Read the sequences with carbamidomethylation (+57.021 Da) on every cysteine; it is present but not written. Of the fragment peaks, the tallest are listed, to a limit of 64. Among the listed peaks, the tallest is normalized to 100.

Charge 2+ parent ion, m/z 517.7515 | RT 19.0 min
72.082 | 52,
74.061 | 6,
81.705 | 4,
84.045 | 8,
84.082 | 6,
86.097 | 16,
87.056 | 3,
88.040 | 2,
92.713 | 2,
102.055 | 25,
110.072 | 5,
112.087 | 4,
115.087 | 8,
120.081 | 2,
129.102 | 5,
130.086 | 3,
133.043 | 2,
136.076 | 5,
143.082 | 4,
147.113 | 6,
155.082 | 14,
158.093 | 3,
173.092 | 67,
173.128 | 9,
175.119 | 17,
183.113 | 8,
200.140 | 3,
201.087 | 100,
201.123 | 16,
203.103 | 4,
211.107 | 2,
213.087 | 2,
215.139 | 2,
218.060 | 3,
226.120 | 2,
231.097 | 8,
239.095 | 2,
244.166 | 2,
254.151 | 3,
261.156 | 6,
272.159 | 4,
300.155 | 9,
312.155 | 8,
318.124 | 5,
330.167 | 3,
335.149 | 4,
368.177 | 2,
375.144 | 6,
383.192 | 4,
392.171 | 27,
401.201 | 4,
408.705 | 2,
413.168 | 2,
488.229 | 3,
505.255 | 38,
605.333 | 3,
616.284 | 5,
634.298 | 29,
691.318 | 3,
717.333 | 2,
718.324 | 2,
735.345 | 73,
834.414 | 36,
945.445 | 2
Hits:
1. AEVTELGCR (prob. 0.99)
PTMs: only the fixed ones
Elemental formula: C41H71N13O16S
Calculated mass: 1033.4862 Da
Precursor error: +2.1 ppm
Share of listed intensity explained: 86%
Bond coverage: 7 of 8
Neutral mass: 1033.488 Da
Residues whose order the peaks leave open: A1-E2
Peak assignments:
72.082,immonium V
74.061,immonium T
84.045,immonium E-H2O
86.097,immonium L/I
102.055,immonium E
112.087,immonium R-NH3
133.043,immonium C(cam)
158.093,y(1)-NH3
173.092,a(2)
173.128,VT-CO internal
175.119,y(1)
183.113,VT-H2O internal
201.087,b(2)
201.123,VT internal
203.103,TE-CO internal
213.087,TE-H2O internal
218.060,GC internal
231.097,TE internal
272.159,a(3)
300.155,b(3)
312.155,EVT-H2O internal
318.124,y(2)-NH3
330.167,EVT internal
335.149,y(2)
368.177,y(6)^2+
375.144,y(3)-NH3
383.192,b(4)-H2O
392.171,y(3)
401.201,b(4)
408.705,y(7)-H2O^2+
488.229,y(4)-NH3
505.255,y(4)
616.284,y(5)-H2O
634.298,y(5)
717.333,y(6)-H2O
718.324,y(6)-NH3
735.345,y(6)
834.414,y(7)
945.445,y(8)-H2O

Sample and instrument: Digestion was done with trypsin. The experiment used HCD for fragmentation.